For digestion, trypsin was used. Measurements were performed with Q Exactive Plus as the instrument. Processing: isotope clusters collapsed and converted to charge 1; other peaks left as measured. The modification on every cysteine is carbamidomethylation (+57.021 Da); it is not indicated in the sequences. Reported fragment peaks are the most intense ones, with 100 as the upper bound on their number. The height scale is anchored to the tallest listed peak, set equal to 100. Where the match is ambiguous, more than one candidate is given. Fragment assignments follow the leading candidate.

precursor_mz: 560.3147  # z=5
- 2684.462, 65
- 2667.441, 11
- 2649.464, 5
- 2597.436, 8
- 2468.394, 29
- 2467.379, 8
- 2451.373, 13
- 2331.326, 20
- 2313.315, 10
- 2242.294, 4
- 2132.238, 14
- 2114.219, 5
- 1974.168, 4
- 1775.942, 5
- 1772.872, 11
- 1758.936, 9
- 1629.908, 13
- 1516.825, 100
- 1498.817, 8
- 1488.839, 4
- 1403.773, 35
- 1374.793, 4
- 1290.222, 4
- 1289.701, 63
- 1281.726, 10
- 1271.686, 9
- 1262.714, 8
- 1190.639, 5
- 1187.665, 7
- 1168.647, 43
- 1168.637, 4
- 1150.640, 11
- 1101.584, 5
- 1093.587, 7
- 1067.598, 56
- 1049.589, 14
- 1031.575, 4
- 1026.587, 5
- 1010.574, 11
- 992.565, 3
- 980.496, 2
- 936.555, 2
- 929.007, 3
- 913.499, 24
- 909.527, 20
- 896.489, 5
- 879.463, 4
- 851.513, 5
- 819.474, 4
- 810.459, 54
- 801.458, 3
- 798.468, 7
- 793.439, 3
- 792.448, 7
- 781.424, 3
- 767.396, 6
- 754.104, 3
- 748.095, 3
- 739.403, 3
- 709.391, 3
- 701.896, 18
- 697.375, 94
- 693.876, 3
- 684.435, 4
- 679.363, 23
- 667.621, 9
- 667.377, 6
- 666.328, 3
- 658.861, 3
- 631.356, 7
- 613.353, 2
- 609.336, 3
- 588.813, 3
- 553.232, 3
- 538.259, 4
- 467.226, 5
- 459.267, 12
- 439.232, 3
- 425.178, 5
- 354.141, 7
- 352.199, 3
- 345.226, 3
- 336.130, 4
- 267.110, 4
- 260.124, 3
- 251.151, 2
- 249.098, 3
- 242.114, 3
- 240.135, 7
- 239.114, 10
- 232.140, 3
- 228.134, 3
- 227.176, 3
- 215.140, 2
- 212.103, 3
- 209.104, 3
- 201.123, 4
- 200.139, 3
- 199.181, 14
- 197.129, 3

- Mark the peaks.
  - 232.140: y2 +GR
- 345.226: y3 +L
- 459.267: y4 +N
- 697.375: y6 +HT
- 810.459: y7 +L
- 909.527: y8 +V
- 1010.574: y9 +T
- 1067.598: y10 +G
- 1168.647: y11 +T
- 1281.726: y12 +L
- 1974.168: y18
- 2132.238: y20 +SA
- 754.104: y21^3+ +Q
- 2331.326: y22 +A
- 2468.394: y23 +H
- 2597.436: y24 +E
- 2684.462: y25 +S
- 201.123: b2 +LS
- 467.226: b4 +EH
- 538.259: b5 +A
- 666.328: b6 +Q
- 1093.587: b10
- 1190.639: b11 +P
- 1289.701: b12 +V
- 701.896: b13^2+ +I
- 1516.825: b14 +N
- 1629.908: b15 +L
- 679.363: y6-H2O
- 792.448: y7-H2O
- 793.439: y7-NH3
- 992.565: y9-H2O
- 1049.589: y10-H2O
- 1150.640: y11-H2O
- 2114.219: y20-H2O
- 2242.294: y21-H2O
- 2313.315: y22-H2O
- 2451.373: y23-NH3
- 1290.222: y24-H2O^2+
- 2667.441: y25-NH3
- 1271.686: b12-H2O
- 1498.817: b14-H2O
- 439.232: a4
- 1488.839: a14
- 197.129: int PV
- 200.139: int IN-CO
- 209.104: int HA
- 215.140: int LT
- 228.134: int IN
- 239.114: int HT
- 242.114: int TGT-H2O
- 249.098: int EH-H2O
- 251.151: int LH
- 260.124: int TGT
- 267.110: int EH
- 336.130: int SEH-H2O
- 352.199: int LHT
- 354.141: int SEH
- 425.178: int SEHA

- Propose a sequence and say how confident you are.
  LSEHAQSALRPVINLTGTVLHTNLGR (confidence 99%)

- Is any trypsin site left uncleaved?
  No missed sites.

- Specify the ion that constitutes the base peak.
  At m/z 1516.825: b14, corresponding to the first 14 residues (LSEHAQSALRPVIN), charge 1+.

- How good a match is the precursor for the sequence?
  Theoretical m/z = 560.3144, thus error = +0.4 ppm.